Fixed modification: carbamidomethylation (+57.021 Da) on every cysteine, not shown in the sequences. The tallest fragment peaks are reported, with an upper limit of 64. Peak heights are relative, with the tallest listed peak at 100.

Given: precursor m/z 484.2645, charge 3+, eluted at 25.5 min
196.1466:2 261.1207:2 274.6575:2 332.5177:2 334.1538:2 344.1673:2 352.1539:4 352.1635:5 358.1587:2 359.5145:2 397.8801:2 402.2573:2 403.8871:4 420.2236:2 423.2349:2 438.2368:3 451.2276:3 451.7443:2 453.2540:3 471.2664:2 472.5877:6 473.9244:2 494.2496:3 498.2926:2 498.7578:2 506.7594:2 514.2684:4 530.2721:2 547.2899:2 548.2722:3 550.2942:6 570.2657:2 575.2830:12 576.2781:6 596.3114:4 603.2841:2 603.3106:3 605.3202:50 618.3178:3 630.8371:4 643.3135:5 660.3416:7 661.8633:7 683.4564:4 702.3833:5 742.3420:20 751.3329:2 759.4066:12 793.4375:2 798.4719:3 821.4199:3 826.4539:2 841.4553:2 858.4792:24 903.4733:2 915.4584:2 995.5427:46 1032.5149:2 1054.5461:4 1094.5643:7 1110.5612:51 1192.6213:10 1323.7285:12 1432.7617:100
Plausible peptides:
1) QIVDHVVEEARR | very strong, 99%
Mods: none
Chemical formula: C61H103N21O20
Precursor mass error: +2.0 ppm
Matched intensity: 47%
Cleavages seen: 8 of 11
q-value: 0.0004
Neutral mass: 1449.772 Da
Order not fixed by the main ion series: A10-R12
Peaks accounted for:
| m/z | ion |
|---|---|
| 402.2573 | y3 +ARR |
| 660.3416 | y5 +EE |
| 759.4066 | y6 +V |
| 858.4792 | y7 +V |
| 995.5427 | y8 +H |
| 1110.5612 | y9 +D |
| 605.3202 | y10(2+) +V |
| 661.8633 | y11(2+) +I |
| 514.2684 | y4-NH3 |
| 643.3135 | y5-NH3 |
| 841.4553 | y7-NH3 |
| 596.3114 | y10-H2O(2+) |
| 438.2368 | b4-H2O |
| 576.2781 | b5-NH3 |
| 451.7443 | b8-H2O(2+) |
| 352.1635 | internal-VDH |
| 358.1587 | internal-VEE |
| 451.2276 | internal-VDHV |

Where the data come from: Organism(s): Adineta vaga. Proteolysis was carried out with trypsin. What were the spectra measured on? timsTOF Pro.